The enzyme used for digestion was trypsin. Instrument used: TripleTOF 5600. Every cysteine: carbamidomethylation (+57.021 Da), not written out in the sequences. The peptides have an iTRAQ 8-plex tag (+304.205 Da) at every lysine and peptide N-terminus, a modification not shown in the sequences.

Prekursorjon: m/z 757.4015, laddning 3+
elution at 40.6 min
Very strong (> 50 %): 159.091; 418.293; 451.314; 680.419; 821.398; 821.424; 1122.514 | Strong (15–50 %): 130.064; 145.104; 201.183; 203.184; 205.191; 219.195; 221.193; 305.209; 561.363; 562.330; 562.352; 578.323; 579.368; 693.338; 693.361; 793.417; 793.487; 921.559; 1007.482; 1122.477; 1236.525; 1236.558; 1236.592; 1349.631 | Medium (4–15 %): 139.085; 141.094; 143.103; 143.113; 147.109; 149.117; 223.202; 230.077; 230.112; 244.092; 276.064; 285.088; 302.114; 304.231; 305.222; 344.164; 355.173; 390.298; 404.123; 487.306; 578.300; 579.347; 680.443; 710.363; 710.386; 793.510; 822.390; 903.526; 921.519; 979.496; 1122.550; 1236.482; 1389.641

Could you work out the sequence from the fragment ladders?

The precursor sits at m/z 757.4015 with charge 3+, so the neutral mass is 2269.183 Da.

y series, C-terminal end first, starting from the mass of water plus a proton (19.018):
y1 451.314: +432.296 = K(+304.21)
y2 579.368: +128.054 = Q
y3 680.419: +101.051 = T
y4 793.510: +113.091 = L/I
y? 921.559: +128.049 = a gap that could be Q, or A + G
Whole peptide (MH+) minus the last y ion: 1348.63 = residues not identified by this step

b ions: N-terminus first, starting mass one proton (1.007):
b1 418.293: +417.286 = L/I with the terminal +304.21
b2 578.323: +160.030 = C(+57.02)
b3 693.361: +115.038 = D
b5 1007.482: +314.121 = a gap that could be Q + W
b6 1122.514: +115.032 = D
b7 1236.558: +114.044 = N
b8 1349.631: +113.073 = L/I

The steps fix LCD[314.121]DNL[128.049]LTQK, where a mass stands for residues that they leave open. Leu and Ile weigh the same, so both are written L.

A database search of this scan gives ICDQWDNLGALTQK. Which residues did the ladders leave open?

QW accounts for the 314.121 gap (calc. 314.138).
GA accounts for the 128.049 gap (calc. 128.059).
The peptide's calculated mass is 2269.199 Da.

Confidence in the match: 99%
Peak assignments:
* 451.31 = y1
* 579.37 = y2
* 680.42 = y3
* 793.51 = y4
* 921.56 = y6
* 418.29 = b1
* 578.32 = b2
* 693.36 = b3
* 821.40 = b4
* 1007.48 = b5
* 1122.51 = b6
* 1236.56 = b7
* 1349.63 = b8
* 561.36 = y2-H2O
* 562.35 = y2-NH3
* 1389.64 = b9-NH3
* 390.30 = a1
* 979.50 = a5
* 230.08 = internal-DN
* 230.11 = internal-TQ
* 244.09 = internal-DQ
* 276.06 = internal-CD
* 404.12 = internal-CDQ
* 159.09 = imm. W
* 305.21 = cleaved tag